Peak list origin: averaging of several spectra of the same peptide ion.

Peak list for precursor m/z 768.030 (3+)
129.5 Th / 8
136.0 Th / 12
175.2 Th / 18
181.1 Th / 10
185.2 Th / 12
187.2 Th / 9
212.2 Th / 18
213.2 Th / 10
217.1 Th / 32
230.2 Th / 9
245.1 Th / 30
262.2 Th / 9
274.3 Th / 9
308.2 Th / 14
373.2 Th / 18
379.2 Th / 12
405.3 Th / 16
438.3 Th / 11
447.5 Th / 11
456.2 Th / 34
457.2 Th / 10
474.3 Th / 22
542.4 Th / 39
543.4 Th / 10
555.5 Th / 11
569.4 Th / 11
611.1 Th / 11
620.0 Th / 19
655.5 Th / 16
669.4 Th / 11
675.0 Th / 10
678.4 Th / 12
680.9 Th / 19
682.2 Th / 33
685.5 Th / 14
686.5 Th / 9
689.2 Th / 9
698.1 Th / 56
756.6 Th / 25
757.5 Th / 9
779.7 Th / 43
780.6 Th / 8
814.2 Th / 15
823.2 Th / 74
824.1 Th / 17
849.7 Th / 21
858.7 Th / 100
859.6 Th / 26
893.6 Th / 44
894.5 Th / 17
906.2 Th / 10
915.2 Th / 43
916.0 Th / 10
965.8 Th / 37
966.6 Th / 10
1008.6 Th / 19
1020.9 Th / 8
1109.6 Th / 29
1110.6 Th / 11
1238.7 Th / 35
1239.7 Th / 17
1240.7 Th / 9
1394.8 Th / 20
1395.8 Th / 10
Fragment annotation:
mz,ion
136.0,imm Y
175.2,y1
217.1,a2
245.1,b2
274.3,y2
373.2,b3
405.3,y3
447.5,y7²⁺
456.2,b4-H2O
474.3,b4
542.4,y4
543.4,y4+i
555.5,y9²⁺
569.4,b5-H2O
620.0,y10²⁺
655.5,y5
669.4,y11²⁺
698.1,y12²⁺
756.6,y6
757.5,y6+i
779.7,y13²⁺
814.2,y14-H2O²⁺
823.2,y14²⁺
858.7,y15²⁺
893.6,y7
894.5,y7+i
906.2,y16-H2O²⁺
915.2,y16²⁺
965.8,y17²⁺
1008.6,y8
1109.6,y9
1110.6,y9+i
1238.7,y10
1239.7,y10+i
1394.8,y12
1395.8,y12+i
Proposed sequence: DEQTLASYGVETDHTIHMVR
Match probability: 99%
PTMs: none
Bonds covered: 18 of 19

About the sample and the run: The sample material stems from Zea mays. The fragments were produced by HCD. Fragment masses are of low resolution, good to about 0.5 m/z.